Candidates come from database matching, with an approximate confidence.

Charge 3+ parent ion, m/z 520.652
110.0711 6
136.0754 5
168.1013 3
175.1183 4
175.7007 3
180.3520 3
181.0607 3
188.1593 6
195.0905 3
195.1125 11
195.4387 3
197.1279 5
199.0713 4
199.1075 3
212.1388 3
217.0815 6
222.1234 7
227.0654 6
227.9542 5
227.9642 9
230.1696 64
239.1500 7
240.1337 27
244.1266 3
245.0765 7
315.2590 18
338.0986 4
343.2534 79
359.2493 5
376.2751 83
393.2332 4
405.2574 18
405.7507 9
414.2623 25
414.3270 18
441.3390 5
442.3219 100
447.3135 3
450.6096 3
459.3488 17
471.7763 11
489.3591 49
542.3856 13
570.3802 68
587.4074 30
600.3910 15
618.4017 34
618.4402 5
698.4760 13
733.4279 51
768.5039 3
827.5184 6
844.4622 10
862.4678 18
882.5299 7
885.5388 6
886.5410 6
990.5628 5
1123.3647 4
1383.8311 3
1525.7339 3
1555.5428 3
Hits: {"LVQK[TMT6plex]EDELK[TMT6plex]": "99%"}
Mods: a TMT 6/10/11-plex tag on K4 and a TMT 6/10/11-plex tag on K9
Molecular formula: C64[13C]8H124N14[15N]2O21
Calculated monoisotopic mass: 1558.9336 Da
Explained intensity: 43%
Bond coverage: 5 of 8
Observed mass: 1558.934 Da
Stretches of unproven order: L1-K4
Assigned peaks:
ion	m/z
y1	376.2751
cleaved tag	230.1696
y4	733.4279
y2	489.3591
y3	618.4017
b5(2+)	414.2623
y5	862.4678
b5-H2O(2+)	405.2574
y3-H2O	600.3910
b4	698.4760
b6(2+)	471.7763
y5-H2O	844.4622
b5-NH3(2+)	405.7507
b5	827.5184
y1-NH3	359.2493

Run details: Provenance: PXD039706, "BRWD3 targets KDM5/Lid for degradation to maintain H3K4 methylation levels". Sample from Drosophila melanogaster. Experimental condition: material: embryos; time: 18-24 h after egg laying; extract: anti-HA immunoprecipitation; mixed conditions: BRWD3-HA IP and Oregon-R control IP, 3 replicates each. Proteins were subjected to digestion with trypsin. Which instrument and fragmentation? Orbitrap Fusion and HCD.